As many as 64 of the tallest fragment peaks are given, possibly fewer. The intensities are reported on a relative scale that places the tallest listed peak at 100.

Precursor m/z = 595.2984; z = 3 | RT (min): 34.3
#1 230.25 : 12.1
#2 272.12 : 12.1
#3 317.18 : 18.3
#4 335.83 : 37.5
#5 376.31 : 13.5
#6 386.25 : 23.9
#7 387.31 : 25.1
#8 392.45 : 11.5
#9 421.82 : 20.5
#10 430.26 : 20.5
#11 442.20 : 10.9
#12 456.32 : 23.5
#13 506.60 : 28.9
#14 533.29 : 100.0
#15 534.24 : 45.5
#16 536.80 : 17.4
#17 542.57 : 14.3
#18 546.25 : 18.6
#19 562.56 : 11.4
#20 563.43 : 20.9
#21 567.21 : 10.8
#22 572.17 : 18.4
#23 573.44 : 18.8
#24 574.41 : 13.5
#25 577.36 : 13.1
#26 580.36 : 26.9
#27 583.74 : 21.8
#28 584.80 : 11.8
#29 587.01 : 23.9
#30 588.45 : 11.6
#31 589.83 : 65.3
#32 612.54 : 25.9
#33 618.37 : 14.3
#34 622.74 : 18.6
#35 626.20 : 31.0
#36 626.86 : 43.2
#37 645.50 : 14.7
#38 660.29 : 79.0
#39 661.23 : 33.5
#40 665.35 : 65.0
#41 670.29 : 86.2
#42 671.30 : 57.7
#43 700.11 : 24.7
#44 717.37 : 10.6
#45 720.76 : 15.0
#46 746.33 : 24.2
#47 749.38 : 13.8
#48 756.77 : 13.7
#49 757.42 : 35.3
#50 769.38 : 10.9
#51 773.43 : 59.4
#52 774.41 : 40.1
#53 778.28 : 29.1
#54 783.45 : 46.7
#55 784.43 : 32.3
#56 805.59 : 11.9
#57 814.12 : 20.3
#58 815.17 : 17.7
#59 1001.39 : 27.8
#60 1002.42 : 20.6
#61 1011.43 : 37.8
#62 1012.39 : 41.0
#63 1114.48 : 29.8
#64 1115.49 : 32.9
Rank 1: (tmt)-DSNNLC(nem)LHFNPR
Estimated probability: 99%
Other possibilities: -
PTMs: a TMT 6/10/11-plex tag on the N-terminus and N-ethylmaleimide on C6
Calculated monoisotopic mass: 1782.8674 Da
Precursor error: +3.3 ppm
Bonds covered: 9 of 11
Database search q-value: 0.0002
Taxon: Mus musculus
Residues whose order the peaks leave open: D1-N3
Fragment annotation: 272.12 [y2], 317.18 [a1], 335.83 [y5++], 386.25 [y3], 392.45 [y6++], 533.29 [y4], 534.24 [y4 iso1], 546.25 [b3], 626.20 [b8++], 660.29 [b4], 661.23 [b4 iso1], 670.29 [y5], 700.11 [b9++], 756.77 [b10++], 773.43 [b5], 783.45 [y6], 805.59 [b11++], 1001.39 [b6], 1002.42 [b6 iso1], 1011.43 [y7], 1114.48 [b7]

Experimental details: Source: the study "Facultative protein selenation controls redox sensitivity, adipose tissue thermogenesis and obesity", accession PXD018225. The sample was prepared from Mus musculus. Proteolysis: trypsin. For these measurements the instrument was LTQ Orbitrap Velos and fragmentation was done by CID. Fragment masses are of low resolution, good to about 0.5 m/z.